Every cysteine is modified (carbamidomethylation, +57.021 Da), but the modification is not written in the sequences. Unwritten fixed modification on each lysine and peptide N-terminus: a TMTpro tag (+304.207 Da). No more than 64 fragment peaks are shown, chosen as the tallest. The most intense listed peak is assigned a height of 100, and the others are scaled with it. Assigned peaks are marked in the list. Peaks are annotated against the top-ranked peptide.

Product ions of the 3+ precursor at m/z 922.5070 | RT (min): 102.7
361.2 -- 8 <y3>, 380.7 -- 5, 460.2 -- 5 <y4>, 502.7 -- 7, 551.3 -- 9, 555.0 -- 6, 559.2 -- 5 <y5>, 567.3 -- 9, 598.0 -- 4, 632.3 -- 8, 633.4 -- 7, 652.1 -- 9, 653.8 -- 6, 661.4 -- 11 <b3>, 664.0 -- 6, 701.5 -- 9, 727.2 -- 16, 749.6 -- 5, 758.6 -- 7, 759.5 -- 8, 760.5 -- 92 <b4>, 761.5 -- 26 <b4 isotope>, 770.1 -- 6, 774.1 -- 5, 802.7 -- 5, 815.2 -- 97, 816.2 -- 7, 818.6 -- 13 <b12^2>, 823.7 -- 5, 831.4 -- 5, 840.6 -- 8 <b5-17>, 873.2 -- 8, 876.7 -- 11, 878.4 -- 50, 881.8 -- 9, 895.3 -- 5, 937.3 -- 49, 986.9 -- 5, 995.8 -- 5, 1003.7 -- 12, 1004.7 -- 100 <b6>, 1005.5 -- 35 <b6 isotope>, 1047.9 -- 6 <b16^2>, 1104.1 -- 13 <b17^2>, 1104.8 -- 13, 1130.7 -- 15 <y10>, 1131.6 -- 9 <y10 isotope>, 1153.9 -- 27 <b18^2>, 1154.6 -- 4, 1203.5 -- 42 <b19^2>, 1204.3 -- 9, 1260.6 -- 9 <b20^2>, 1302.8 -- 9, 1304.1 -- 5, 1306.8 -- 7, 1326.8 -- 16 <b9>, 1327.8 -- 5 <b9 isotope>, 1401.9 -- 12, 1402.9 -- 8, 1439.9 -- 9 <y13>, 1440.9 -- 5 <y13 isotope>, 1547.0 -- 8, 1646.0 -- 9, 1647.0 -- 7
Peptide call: EQVVPFPPQPVITQDNLVVNID
Certainty: 90%
Chemical formula: C120[13C]7H202N28[15N]2O38 | Theoretical neutral mass: 2764.4972 Da | Mass error: +0.7 ppm | Bonds covered: 10 of 21 | Specificity: one end was not made by the enzyme | Order taken from the database: E1-V3, P5-F6, P7-Q9, P10-I12, T13-N16, I21-D22

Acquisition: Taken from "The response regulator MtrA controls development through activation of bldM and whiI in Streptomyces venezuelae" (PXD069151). The sample was prepared from Streptomyces venezuelae. Mycelium from 5-day agar colonies lysed (SDS, French press, boiling), methanol/chloroform precipitated, trypsin digested, TMT16plex (12 channels) labelled, pooled, high-pH reversed-phase fractionated, analysed on Orbitrap Eclipse with RTS. Conditions of this sample: strain: NRRL B-65442; material: mycelium from agar colonies; time: 5 days; mixed channels: wild type and mtrA deletion, each on MYM agar and R2YE agar; genome: NZ_CP018074.1. Protease: trypsin. The instrument in this experiment was Orbitrap Eclipse; ions were fragmented by CID. Expect fragment mass errors of up to 0.5 m/z.